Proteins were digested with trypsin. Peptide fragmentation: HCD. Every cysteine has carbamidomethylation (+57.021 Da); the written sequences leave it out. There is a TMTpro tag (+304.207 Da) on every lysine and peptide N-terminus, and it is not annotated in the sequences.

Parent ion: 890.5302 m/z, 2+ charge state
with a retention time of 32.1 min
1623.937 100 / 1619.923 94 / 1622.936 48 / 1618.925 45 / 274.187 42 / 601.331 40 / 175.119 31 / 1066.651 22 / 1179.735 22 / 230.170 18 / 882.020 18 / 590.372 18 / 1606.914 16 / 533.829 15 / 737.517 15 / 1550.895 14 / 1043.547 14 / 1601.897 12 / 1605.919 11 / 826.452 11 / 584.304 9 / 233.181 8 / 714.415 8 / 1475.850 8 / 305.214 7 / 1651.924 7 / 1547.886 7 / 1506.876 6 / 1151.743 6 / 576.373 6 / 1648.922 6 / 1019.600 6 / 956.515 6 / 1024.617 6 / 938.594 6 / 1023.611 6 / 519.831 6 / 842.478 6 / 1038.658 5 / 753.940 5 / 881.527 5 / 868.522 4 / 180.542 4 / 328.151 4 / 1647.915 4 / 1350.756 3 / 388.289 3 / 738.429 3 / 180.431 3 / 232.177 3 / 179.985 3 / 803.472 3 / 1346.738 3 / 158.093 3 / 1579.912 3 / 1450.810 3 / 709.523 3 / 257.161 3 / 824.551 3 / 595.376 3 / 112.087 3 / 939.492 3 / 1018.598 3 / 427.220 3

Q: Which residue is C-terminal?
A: Arginine, written R.

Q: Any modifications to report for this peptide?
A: The answer is no.

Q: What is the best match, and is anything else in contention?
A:
1. KSNQIPTEVR (99%)

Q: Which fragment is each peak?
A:
| m/z | ion |
|---|---|
| 274.19 | y(2) |
| 601.33 | y(5) |
| 175.12 | y(1) |
| 1066.65 | b(4) |
| 1179.74 | b(5) |
| 882.02 | precursor-NH3++ |
| 590.37 | b(5)++ |
| 737.52 | b(1) |
| 1043.55 | y(9) |
| 584.30 | y(5)-NH3 |
| 714.42 | y(6) |
| 305.21 | tag ion |
| 1506.88 | b(8) |
| 1151.74 | a(5) |
| 956.52 | y(8) |
| 938.59 | b(3) |
| 842.48 | y(7) |
| 1038.66 | a(4) |
| 753.94 | b(8)++ |
| 881.53 | precursor-H2O++ |
| 328.15 | PTE internal |
| 803.47 | b(9)++ |
| 158.09 | y(1)-NH3 |
| 709.52 | a(1) |
| 257.16 | y(2)-NH3 |
| 824.55 | b(2) |
| 112.09 | immonium R-NH3 |
| 939.49 | y(8)-NH3 |
| 427.22 | PTEV internal |

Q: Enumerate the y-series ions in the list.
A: y1, y2, y5, y6, y7, y8 and y9.